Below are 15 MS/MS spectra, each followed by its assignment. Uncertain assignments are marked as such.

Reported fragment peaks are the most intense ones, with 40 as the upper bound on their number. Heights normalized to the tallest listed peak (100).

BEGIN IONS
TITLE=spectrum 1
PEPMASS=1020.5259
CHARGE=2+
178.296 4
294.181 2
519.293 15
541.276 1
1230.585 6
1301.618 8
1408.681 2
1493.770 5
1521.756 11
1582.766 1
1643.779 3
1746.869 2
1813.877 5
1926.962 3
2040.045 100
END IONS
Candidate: IIGLDQVAGMSETALPGAFK plus a sodium ion in place of a proton (+21.982 Da), site not determined
P(correct): 40%
Interpreted peaks: 294.181 [y2]; 519.293 [y5]; 1230.585 [y12]; 1301.618 [y13]; 1408.681 [b14]; 1493.770 [a15]; 1521.756 [b15]; 1643.779 [y16]; 1746.869 [b18]; 1813.877 [y18]; 1926.962 [y19]; 2040.045 [precursor]

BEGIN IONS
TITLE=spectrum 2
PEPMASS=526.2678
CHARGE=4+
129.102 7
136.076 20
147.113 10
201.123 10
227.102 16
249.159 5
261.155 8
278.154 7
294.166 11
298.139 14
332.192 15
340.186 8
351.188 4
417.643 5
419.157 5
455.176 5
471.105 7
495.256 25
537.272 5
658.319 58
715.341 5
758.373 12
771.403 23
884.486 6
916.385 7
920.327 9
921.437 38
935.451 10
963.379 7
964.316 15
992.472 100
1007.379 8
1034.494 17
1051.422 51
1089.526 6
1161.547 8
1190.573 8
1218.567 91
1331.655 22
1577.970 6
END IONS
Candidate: (cam)-RHPYFYAPELLYYANK
P(correct): 55%
Close rivals: RH(cam)PYFYAPELLYYANK (confidence 15%)
The site of the modification is ambiguous.
Interpreted peaks under the best match: 129.102 [y1-H2O]; 136.076 [imm(Y)]; 147.113 [y1]; 227.102 [int. PE]; 261.155 [y2]; 298.139 [int. APE]; 332.192 [y3]; 340.186 [int. PEL]; 351.188 [b2]; 495.256 [y4]; 658.319 [y5]; 758.373 [b5]; 771.403 [y6]; 884.486 [y7]; 921.437 [b6]; 992.472 [b7]; 1089.526 [b8]; 1190.573 [a9]; 1218.567 [b9]; 1331.655 [b10]

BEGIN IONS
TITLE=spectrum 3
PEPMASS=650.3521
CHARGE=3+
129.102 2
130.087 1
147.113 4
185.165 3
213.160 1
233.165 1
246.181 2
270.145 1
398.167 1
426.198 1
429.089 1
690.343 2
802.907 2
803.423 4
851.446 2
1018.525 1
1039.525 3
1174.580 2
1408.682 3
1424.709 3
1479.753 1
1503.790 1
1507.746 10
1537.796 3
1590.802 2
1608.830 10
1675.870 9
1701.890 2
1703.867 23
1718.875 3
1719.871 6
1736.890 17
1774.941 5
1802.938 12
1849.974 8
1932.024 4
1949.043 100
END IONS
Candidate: VLQALGSEPIQYAVPVVK with a calcium ion in place of two protons (+37.947 Da); the site is not settled
P(correct): 90%
Interpreted peaks: 129.102 [y1-H2O]; 130.087 [y1-NH3]; 147.113 [y1]; 185.165 [a2]; 213.160 [b2]; 246.181 [y2]; 1174.580 [b11]; 1408.682 [b13]; 1424.709 [y13]; 1479.753 [a14]; 1507.746 [b14]; 1537.796 [y14]; 1608.830 [y15]; 1675.870 [a16]; 1703.867 [b16]; 1718.875 [y16-H2O]; 1719.871 [y16-NH3]; 1736.890 [y16]; 1774.941 [a17]; 1802.938 [b17]; 1849.974 [y17]; 1949.043 [precursor]

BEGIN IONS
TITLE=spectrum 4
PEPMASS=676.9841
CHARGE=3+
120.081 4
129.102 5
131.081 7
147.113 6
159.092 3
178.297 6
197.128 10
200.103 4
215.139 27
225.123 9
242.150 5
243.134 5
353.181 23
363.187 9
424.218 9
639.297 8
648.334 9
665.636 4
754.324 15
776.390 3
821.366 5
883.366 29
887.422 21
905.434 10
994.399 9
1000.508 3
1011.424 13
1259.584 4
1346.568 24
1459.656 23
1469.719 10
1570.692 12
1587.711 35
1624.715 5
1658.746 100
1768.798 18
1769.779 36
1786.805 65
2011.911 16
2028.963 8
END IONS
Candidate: ELQAQIAELQEDFESEK plus a sodium ion in place of a proton (+21.982 Da), site not determined
P(correct): 90%
Interpreted peaks: 120.081 [imm(F)]; 129.102 [y1-H2O]; 147.113 [y1]; 200.103 [int. QA]; 215.139 [a2]; 225.123 [b2-H2O]; 242.150 [int. LQ]; 243.134 [b2]; 353.181 [b3-H2O]; 363.187 [y3]; 424.218 [b4-H2O]; 639.297 [y5]; 754.324 [y6]; 821.366 [y14-NH3++]; 883.366 [y7]; 887.422 [b8-H2O]; 905.434 [b8]; 994.399 [y8-NH3]; 1000.508 [b9-H2O]; 1011.424 [y8]; 1346.568 [y11]; 1459.656 [y12]; 1570.692 [y13-NH3]; 1587.711 [y13]; 1658.746 [y14]; 1768.798 [y15-H2O]; 1769.779 [y15-NH3]; 1786.805 [y15]

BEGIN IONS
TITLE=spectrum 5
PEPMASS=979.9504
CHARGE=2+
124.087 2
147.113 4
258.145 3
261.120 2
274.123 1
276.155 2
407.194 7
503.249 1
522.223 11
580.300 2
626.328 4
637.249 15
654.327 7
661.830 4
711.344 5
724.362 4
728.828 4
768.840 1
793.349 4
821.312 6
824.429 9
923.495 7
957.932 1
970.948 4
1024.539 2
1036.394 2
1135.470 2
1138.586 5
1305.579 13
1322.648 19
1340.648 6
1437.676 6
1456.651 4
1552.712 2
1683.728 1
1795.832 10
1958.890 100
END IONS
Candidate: YPIEHGIITNW(ox)D(-h2o)DMEK
P(correct): 90%
Molecular formula: C88H127N21O28S | Monoisotopic mass: 1957.8880 Da | Mass error: -0.9 ppm | Stretches of unproven order: H5-I8
Interpreted peaks: 147.113 [y1]; 258.145 [y2-H2O]; 261.120 [b2]; 276.155 [y2]; 407.194 [y3]; 503.249 [b4]; 522.223 [y4]; 661.830 [b11-H2O++]; 728.828 [y12++]; 793.349 [y13++]; 821.312 [y6]; 923.495 [b8]; 970.948 [precursor-H2O++]; 1024.539 [b9]; 1036.394 [y8]; 1138.586 [b10]; 1322.648 [b11-H2O]; 1340.648 [b11]; 1437.676 [b12]; 1456.651 [y12]; 1552.712 [b13]; 1683.728 [b14]; 1795.832 [y15]; 1958.890 [precursor]

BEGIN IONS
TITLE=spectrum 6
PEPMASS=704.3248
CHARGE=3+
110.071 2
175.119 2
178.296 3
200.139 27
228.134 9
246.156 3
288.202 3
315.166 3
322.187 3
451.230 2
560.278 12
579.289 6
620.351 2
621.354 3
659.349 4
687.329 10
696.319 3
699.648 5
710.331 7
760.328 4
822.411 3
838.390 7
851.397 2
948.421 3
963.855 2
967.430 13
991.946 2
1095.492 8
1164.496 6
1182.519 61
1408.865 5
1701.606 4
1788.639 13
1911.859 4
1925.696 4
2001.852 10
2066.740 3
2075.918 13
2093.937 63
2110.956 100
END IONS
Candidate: QAQQERDELADEIANSSGK plus a sodium ion in place of a proton (+21.982 Da), site not determined
P(correct): 40%
Close rivals: NSRTALSEEEEEEREFR (confidence 20%)
Different peptides fit this precursor.
Interpreted peaks under the best match: 659.349 [y7-NH3]; 991.946 [y18++]; 1911.859 [y17]; 2110.956 [precursor]

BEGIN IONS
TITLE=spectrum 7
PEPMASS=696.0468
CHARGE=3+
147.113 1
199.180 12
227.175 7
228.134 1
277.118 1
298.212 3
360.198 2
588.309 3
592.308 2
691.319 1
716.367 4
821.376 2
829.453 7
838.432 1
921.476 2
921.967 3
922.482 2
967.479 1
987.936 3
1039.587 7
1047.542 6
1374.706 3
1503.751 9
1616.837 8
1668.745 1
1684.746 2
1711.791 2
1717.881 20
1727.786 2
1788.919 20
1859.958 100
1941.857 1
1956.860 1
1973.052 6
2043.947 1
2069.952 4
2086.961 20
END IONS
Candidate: IIAATIENAQPILQIDNAR plus a sodium ion in place of a proton (+21.982 Da), site not determined
P(correct): 90%
Interpreted peaks: 199.180 [a2]; 227.175 [b2]; 298.212 [b3]; 360.198 [y3]; 588.309 [y5]; 716.367 [y6]; 829.453 [y7]; 921.476 [y17-H2O++]; 921.967 [y17-NH3++]; 1039.587 [y9]; 1047.542 [b10]; 1503.751 [y13]; 1616.837 [y14]; 1717.881 [y15]; 1788.919 [y16]; 1859.958 [y17]; 1973.052 [y18]

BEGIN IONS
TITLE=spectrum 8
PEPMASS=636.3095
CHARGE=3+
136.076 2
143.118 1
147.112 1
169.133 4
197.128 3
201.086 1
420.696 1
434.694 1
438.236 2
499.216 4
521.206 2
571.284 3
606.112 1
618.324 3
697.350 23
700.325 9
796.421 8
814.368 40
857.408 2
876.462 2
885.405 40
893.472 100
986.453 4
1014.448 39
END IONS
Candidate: (cam)-LREDENAEPVGTTYQK
P(correct): 65%
Interpreted peaks: 136.076 [imm(Y)]; 143.118 [a1]; 147.112 [y1]; 169.133 [int. PV-CO]; 197.128 [int. PV]; 201.086 [int. AE]; 434.694 [b7-NH3++]; 438.236 [y3]; 499.216 [b8-NH3++]; 571.284 [b4]; 697.350 [y6]; 700.325 [b5]; 796.421 [y7]; 814.368 [b6]; 857.408 [a7]; 885.405 [b7]; 893.472 [y8]; 986.453 [a8]; 1014.448 [b8]

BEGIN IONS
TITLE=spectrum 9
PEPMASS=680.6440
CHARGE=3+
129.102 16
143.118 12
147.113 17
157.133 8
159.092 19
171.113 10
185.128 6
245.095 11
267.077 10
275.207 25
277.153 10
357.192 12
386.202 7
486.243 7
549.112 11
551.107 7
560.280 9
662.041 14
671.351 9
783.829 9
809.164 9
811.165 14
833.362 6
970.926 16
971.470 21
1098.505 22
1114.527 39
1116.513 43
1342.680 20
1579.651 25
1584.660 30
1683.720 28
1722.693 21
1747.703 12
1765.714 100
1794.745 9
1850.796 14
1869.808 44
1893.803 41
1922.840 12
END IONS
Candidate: VAWVSHDSTVC(cam)LADADKK + a calcium ion in place of two protons (+37.947 Da) (site open)
P(correct): 40%
Interpreted peaks: 129.102 [y1-H2O]; 143.118 [a2]; 147.113 [y1]; 157.133 [int. LA-CO]; 159.092 [imm(W)]; 171.113 [b2]; 185.128 [int. LA]; 275.207 [y2]; 357.192 [b3]; 783.829 [y14-H2O++]; 833.362 [y15-H2O++]; 970.926 [y17++]; 1579.651 [b14]; 1584.660 [y14]; 1683.720 [y15]; 1747.703 [b16-H2O]; 1765.714 [b16]; 1869.808 [y16]; 1893.803 [b17]; 1922.840 [y17-H2O]

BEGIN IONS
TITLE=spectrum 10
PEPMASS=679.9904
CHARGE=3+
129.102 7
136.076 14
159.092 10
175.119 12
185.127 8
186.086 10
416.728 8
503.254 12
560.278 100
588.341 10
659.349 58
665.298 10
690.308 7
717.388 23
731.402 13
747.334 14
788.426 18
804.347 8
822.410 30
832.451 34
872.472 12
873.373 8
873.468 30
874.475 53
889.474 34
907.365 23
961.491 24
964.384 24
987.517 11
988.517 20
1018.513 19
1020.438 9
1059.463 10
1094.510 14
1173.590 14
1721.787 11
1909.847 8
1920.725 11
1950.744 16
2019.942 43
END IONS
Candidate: KMEDSVGC(cam)LETAEEVK(cam)R
P(correct): 40%
Close rivals: KMEDSVGC(cam)LETAEE(cam)VKR (confidence 25%)
The site of the modification is ambiguous.
Interpreted peaks under the best match: 175.119 [y1]; 588.341 [y4]; 690.308 [b6]; 717.388 [y5]; 747.334 [b7]; 788.426 [y6]; 889.474 [y7]; 907.365 [b8]; 1018.513 [y8]; 1020.438 [b9]; 1909.847 [y16]

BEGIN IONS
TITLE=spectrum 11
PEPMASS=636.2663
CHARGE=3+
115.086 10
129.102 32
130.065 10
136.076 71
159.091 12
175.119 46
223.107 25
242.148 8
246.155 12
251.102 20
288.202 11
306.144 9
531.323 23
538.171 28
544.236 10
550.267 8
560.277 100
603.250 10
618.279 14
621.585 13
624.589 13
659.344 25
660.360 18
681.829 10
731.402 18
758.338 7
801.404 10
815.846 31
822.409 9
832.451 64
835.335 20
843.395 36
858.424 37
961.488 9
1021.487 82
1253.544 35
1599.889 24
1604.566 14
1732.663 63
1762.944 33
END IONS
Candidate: M(ox)EDSVGC(cam)LETAEEVKR + a calcium ion in place of two protons (+37.947 Da) (site open)
P(correct): 90%
Interpreted peaks: 175.119 [y1]; 531.323 [y4]; 544.236 [y14+++]; 660.360 [y5]; 731.402 [y6]; 815.846 [y14++]; 832.451 [y7]; 961.488 [y8]; 1604.566 [b14]; 1732.663 [b15]

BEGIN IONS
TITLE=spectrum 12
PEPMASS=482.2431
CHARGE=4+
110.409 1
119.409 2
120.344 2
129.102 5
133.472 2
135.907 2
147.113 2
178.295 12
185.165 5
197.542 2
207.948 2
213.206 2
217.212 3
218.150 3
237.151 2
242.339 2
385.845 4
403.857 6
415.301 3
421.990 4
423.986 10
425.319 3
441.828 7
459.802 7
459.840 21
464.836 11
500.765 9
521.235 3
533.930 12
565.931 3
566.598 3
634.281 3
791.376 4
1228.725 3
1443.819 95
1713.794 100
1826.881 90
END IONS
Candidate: VLDFEHFLPMLQTVAK, carrying a calcium ion in place of two protons (+37.947 Da) at an undetermined site
P(correct): 40%
Interpreted peaks: 129.102 [y1-H2O]; 147.113 [y1]; 185.165 [a2]; 218.150 [y2]; 634.281 [b10++]; 1713.794 [y14]; 1826.881 [y15]

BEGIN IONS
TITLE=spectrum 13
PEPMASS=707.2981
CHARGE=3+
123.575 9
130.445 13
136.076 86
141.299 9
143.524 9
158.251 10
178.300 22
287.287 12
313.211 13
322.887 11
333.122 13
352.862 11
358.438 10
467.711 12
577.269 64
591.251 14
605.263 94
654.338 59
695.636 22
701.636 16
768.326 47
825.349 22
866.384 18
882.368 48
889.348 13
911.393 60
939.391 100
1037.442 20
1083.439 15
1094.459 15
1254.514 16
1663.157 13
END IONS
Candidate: GSRGGSGGSYGGGGSGGGYGGGSGS(fo)R
P(correct): 20%
Close rivals: GSRGGSGGSYGGGGSGGGYGGGS(fo)GSR (confidence 20%)
The site of the modification is ambiguous.
Interpreted peaks under the best match: 136.076 [imm(Y)]; 591.251 [b15++]; 605.263 [y7]; 768.326 [y8]; 825.349 [y9]; 866.384 [b10]; 882.368 [y10]; 939.391 [y11]; 1037.442 [b13]; 1083.439 [y13]; 1094.459 [b14]; 1254.514 [y16]

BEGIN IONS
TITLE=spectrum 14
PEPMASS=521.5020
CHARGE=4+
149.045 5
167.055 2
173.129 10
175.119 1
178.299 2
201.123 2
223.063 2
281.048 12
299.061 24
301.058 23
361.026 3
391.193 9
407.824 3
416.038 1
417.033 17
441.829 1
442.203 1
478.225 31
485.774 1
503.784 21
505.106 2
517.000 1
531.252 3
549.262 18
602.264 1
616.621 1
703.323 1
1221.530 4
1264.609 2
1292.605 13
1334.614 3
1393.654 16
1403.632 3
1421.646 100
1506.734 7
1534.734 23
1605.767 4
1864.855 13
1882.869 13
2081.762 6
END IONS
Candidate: SLEAEILQLQEELASSER plus a calcium ion in place of two protons (+37.947 Da), site not determined
P(correct): 40%
Interpreted peaks: 173.129 [a2]; 175.119 [y1]; 201.123 [b2]; 391.193 [y3]; 478.225 [y4]; 517.000 [precursor-H2O++++]; 531.252 [y5-H2O]; 549.262 [y5]; 1264.609 [a11]; 1292.605 [b11]; 1393.654 [a12]; 1403.632 [b12-H2O]; 1421.646 [b12]; 1506.734 [a13]; 1534.734 [b13]; 1605.767 [b14]; 1864.855 [y16-H2O]; 1882.869 [y16]

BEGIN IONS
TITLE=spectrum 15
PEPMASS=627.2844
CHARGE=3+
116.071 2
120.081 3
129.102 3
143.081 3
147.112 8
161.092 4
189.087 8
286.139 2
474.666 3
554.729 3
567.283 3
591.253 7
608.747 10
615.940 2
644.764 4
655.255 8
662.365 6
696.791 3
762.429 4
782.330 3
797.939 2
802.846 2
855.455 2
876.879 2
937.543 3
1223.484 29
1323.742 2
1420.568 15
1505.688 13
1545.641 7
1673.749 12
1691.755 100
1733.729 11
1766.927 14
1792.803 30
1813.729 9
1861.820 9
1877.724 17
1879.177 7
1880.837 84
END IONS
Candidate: unidentified

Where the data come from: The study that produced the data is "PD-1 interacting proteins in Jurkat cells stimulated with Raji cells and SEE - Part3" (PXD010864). Sampled organism(s): Homo sapiens. Protease: trypsin. The experiment used Orbitrap Fusion Lumos as its mass spectrometer. Fragment m/z values are singly charged equivalents where a charge could be assigned, and as recorded otherwise.